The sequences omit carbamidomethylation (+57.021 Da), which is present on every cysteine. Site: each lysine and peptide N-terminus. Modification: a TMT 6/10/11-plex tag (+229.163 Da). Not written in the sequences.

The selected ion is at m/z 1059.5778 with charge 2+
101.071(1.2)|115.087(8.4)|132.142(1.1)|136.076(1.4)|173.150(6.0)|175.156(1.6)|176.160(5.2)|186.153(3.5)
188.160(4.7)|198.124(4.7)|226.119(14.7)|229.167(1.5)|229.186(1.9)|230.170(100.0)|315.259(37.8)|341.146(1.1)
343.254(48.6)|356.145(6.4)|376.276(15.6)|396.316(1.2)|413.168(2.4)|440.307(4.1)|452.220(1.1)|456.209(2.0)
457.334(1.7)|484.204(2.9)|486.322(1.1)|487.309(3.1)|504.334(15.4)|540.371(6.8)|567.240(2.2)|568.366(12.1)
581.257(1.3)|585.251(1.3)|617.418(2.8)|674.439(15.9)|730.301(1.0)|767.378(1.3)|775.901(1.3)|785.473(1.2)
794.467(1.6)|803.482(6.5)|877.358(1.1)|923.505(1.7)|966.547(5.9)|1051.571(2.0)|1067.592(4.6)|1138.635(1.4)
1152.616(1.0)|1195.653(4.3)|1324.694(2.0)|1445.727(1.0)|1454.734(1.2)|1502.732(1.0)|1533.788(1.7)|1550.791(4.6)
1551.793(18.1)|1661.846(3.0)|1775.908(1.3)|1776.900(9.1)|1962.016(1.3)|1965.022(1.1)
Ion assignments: 230.170 = cleaved tag | 343.254 = b1 | 315.259 = a1 | 674.439 = y4 | 376.276 = y1 | 504.334 = y2 | 226.119 = int PQ | 568.366 = b3 | 540.371 = a3 | 803.482 = y5 | 356.145 = int PEE | 966.547 = y6 | 198.124 = int PQ-CO | 1067.592 = y7 | 1550.791 = y12 | 1195.653 = y9 | 440.307 = b2 | 487.309 = y2-NH3 | 484.204 = int QPEE | 617.418 = y3 | 413.168 = int PEEG | 1324.694 = y10 | 1051.571 = b8 | 923.505 = b6 | 794.467 = b5 | 1138.635 = y8 | 136.076 = Y immonium | 1775.908 = y14 | 775.901 = y12²⁺ | 581.257 = int PQPEE | 585.251 = int PEEGAT | 101.071 = Q immonium | 785.473 = y5-H2O | 486.322 = y2-H2O | 1152.616 = b9
Best hit: LPQPEEGATYEGIQK
P(correct): 0.70
Could also be: IPQPEEGATYEGIQK (prob. 0.25)
The I/L forms fit the peaks equally well.
Observed mass: 2117.141 Da

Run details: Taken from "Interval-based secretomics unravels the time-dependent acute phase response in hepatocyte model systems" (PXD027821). The sample comes from Homo sapiens. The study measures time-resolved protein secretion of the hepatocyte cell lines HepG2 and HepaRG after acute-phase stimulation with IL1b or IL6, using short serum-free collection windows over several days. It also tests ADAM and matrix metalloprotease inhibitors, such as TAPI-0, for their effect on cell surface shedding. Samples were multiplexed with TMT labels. Experimental condition: material: secretome (cell culture supernatant). The peptides come from proteins digested with trypsin. Tandem mass spectra were obtained on Q Exactive.